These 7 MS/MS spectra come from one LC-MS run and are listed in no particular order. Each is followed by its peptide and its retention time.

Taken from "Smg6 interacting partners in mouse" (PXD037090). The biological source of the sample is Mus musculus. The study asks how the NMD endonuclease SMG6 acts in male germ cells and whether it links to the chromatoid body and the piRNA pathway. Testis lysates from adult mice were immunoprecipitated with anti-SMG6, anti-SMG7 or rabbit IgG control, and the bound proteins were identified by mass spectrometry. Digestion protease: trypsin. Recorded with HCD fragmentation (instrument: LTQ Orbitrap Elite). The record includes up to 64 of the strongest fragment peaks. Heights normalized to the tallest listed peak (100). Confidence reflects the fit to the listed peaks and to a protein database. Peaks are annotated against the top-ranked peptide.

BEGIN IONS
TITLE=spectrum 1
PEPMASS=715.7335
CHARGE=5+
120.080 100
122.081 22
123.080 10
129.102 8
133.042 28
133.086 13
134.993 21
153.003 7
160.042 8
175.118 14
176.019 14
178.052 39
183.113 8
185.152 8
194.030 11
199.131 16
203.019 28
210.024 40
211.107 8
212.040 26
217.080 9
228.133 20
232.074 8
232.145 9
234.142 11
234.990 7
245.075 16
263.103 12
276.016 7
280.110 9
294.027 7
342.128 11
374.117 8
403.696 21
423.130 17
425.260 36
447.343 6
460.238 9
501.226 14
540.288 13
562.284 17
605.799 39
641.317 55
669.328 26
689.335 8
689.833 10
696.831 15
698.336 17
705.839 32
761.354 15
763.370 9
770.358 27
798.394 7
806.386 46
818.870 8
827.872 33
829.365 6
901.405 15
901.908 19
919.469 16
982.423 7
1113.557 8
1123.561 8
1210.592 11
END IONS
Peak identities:
Imm-F: 120.080
Imm-C(cam): 133.042
y1: 175.118
b2-NH3: 211.107
int TD: 217.080
b2: 228.133
int AC(cam): 232.074
int ED: 245.075
int FD: 263.103
int DPE: 342.128
int DEE: 374.117
y6++: 403.696
int C(cam)FD: 423.130
y3: 425.260
y7++: 460.238
b5: 501.226
y4: 540.288
y9++: 562.284
b11++: 605.799
y11++: 641.317
y5: 669.328
b13-H2O++: 689.335
b13-NH3++: 689.833
y12-H2O++: 696.831
b13++: 698.336
y12++: 705.839
y13-H2O++: 761.354
b14-NH3++: 763.370
y13++: 770.358
b15-H2O++: 798.394
y6: 806.386
y14-H2O++: 818.870
y14++: 827.872
y15++: 901.405
y15++ iso1: 901.908
y7: 919.469
y9: 1123.561
b11: 1210.592
Suggested sequence: LNGTDPEDVIRNAFAC(cam)FDEEASGFIHEDHLR [99%]
Eluted at 36.0 min

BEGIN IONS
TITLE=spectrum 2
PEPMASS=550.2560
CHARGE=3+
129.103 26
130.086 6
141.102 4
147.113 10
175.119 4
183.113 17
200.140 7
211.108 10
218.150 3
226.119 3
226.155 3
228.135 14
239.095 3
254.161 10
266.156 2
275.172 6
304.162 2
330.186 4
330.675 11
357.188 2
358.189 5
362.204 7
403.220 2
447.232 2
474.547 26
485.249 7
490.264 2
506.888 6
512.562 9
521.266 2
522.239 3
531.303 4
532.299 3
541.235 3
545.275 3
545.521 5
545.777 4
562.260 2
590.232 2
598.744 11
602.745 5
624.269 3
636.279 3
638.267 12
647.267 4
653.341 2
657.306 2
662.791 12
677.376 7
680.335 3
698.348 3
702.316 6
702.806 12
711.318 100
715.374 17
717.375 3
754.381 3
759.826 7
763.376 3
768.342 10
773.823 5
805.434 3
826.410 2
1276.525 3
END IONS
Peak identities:
y1-H2O: 129.103
y1-NH3: 130.086
y1: 147.113
a2: 200.140
b2-NH3: 211.108
y2: 218.150
int PK: 226.155
b2: 228.135
y3: 275.172
y4: 362.204
y12+++: 474.547
y13+++: 512.562
y5: 522.239
y9++: 541.235
y10-NH3++: 590.232
y10++: 598.744
y6: 636.279
y11++: 662.791
y12-H2O++: 702.316
y12-NH3++: 702.806
y12++: 711.318
y13-NH3++: 759.826
y13++: 768.342
Suggested sequence: INPKDRC(cam)ENC(cam)SGAK [99%]
Eluted at 6.0 min

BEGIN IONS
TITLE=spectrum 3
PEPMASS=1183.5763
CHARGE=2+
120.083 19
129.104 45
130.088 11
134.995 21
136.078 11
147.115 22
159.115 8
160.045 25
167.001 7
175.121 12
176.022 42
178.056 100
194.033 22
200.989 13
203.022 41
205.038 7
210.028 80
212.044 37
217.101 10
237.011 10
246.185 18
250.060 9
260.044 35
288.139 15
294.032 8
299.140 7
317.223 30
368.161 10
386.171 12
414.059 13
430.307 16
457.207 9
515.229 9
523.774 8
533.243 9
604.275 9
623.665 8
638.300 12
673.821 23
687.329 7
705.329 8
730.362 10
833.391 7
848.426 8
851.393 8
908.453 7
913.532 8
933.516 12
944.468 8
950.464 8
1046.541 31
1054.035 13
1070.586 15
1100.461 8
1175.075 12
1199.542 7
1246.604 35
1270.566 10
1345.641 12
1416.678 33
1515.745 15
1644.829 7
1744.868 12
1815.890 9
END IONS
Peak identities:
Imm-F: 120.083
y1-H2O: 129.104
y1-NH3: 130.088
y1: 147.115
b2-H2O: 217.101
y2: 246.185
b3-H2O: 288.139
y3: 317.223
y4: 430.307
b6-H2O: 533.243
b7-H2O: 604.275
b8-H2O: 705.329
b9-H2O: 833.391
b9: 851.393
y16++: 908.453
y8: 933.516
b10: 950.464
y9: 1070.586
precursor-NH3++: 1175.075
y11: 1345.641
y12: 1416.678
y13: 1515.745
y15: 1744.868
y16: 1815.890
Suggested sequence: FSASSAATQVAC(cam)DHC(cam)LTEIAVK [90%]
Eluted at 20.6 min

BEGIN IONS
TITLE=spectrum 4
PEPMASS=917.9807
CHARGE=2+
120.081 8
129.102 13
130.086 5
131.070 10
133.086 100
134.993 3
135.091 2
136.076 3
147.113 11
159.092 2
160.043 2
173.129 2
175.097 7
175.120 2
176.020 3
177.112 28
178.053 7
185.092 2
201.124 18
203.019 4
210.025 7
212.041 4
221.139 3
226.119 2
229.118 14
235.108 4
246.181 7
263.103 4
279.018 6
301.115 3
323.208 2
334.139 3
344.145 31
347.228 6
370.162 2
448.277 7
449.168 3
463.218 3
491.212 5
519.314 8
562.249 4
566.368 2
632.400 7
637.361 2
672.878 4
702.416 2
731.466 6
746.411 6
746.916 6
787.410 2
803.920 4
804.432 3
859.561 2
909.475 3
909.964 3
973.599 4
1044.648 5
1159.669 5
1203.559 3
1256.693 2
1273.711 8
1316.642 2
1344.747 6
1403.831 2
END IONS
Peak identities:
Imm-F: 120.081
y1-H2O: 129.102
y1-NH3: 130.086
y1: 147.113
a2: 201.124
b2: 229.118
int DF-CO: 235.108
y2: 246.181
int DF: 263.103
int AND: 301.115
int DFA: 334.139
b3: 344.145
y3: 347.228
y4: 448.277
a4: 463.218
b4: 491.212
y5: 519.314
b5: 562.249
y6: 632.400
y12++: 637.361
y13++: 672.878
y7: 731.466
y14++: 746.411
y14++ iso1: 746.916
y15++: 803.920
y8: 859.561
precursor-NH3++: 909.475
y9: 973.599
y10: 1044.648
y11: 1159.669
b11: 1203.559
y12-NH3: 1256.693
y12: 1273.711
b12: 1316.642
y13: 1344.747
Suggested sequence: DLDFANDANKVLATTVK [99%]
Eluted at 24.3 min

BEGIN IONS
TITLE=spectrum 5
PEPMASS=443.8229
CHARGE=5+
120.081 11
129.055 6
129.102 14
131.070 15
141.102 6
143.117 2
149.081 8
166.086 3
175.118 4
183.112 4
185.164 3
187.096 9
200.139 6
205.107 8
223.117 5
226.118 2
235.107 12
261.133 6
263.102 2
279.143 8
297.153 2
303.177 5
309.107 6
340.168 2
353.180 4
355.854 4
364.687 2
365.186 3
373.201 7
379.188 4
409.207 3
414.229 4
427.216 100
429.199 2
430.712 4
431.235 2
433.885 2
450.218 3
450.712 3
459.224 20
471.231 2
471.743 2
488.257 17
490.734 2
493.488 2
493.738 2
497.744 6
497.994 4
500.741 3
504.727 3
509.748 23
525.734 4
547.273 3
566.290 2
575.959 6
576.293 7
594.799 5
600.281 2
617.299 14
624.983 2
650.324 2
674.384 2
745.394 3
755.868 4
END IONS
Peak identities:
Imm-F: 120.081
y1: 175.118
a2: 200.139
y2: 303.177
y9+++: 340.168
b6++: 353.180
y6-NH3++: 364.687
y6++: 373.201
y7++: 430.712
y3: 431.235
b8++: 450.218
y8-NH3++: 450.712
y8++: 459.224
y4-NH3: 471.231
y4: 488.257
y9-H2O++: 500.741
y9++: 509.748
y10++: 566.290
y16+++: 575.959
y16+++ iso1: 576.293
y11++: 594.799
y5: 617.299
y17+++: 624.983
y6: 745.394
y14++: 755.868
Suggested sequence: NLDFSKGHQGITGDKEGQQR [99%]
Eluted at 11.2 min

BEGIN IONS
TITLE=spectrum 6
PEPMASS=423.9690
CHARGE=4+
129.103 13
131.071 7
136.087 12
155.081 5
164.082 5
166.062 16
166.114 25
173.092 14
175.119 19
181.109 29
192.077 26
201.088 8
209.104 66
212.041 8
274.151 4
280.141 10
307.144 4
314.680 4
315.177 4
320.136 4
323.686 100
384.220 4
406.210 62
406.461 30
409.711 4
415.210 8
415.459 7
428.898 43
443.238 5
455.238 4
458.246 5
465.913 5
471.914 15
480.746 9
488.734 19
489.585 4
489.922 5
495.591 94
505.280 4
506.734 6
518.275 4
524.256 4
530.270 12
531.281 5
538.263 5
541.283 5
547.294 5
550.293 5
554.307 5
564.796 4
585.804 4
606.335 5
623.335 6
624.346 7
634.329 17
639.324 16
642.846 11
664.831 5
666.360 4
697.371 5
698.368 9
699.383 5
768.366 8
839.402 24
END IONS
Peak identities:
y2++: 166.114
int AE-CO: 173.092
y1: 175.119
a2: 181.109
int AE: 201.088
b2: 209.104
y4++: 274.151
b3: 280.141
y5-H2O++: 314.680
y5++: 323.686
y15++++: 406.210
y15++++ iso1: 406.461
y7++: 409.711
y12+++: 428.898
y3-NH3: 443.238
y13+++: 471.914
y9++: 480.746
y14+++: 495.591
b11++: 524.256
y4-NH3: 530.270
y15+++: 541.283
y4: 547.294
y11-NH3++: 585.804
y12-NH3++: 634.329
y12++: 642.846
Suggested sequence: AHAEPARAAGDVSERR [99%]
Eluted at 6.6 min

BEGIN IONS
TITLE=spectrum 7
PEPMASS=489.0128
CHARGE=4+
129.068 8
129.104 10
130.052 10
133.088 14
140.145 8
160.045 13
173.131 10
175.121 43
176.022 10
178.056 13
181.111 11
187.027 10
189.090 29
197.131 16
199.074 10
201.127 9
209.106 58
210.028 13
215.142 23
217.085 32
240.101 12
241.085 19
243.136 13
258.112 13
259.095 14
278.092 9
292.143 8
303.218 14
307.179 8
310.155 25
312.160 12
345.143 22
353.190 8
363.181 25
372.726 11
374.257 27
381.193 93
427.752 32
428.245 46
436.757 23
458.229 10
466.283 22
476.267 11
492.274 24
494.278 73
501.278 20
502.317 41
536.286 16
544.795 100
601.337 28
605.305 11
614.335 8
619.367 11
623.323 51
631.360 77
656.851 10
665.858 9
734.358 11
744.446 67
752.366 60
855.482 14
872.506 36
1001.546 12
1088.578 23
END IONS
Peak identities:
int LS-CO: 173.131
y1: 175.121
a2: 181.111
int SE-CO: 189.090
int SE-H2O: 199.074
int LS: 201.127
b2: 209.106
int LE-CO: 215.142
int SE: 217.085
int EQ-H2O: 240.101
int EE-H2O: 241.085
int LE: 243.136
int EQ: 258.112
int EE: 259.095
b3-H2O: 292.143
y2: 303.218
y5-H2O++: 307.179
b3: 310.155
int SEQ: 345.143
b4-H2O: 363.181
y6++: 372.726
y3: 374.257
b4: 381.193
y7-H2O++: 427.752
y7-NH3++: 428.245
y7++: 436.757
int LSEQ: 458.229
a5: 466.283
b5-H2O: 476.267
y8-H2O++: 492.274
b5: 494.278
y8++: 501.278
y4: 502.317
y9-NH3++: 536.286
y9++: 544.795
y10++: 601.337
y5-NH3: 614.335
b6: 623.323
y5: 631.360
y11-H2O++: 656.851
y11++: 665.858
b7-H2O: 734.358
y6: 744.446
b7: 752.366
y7-NH3: 855.482
y7: 872.506
y8: 1001.546
y9: 1088.578
Suggested sequence: HATALEELSEQLEQAKR [90%]
Eluted at 22.7 min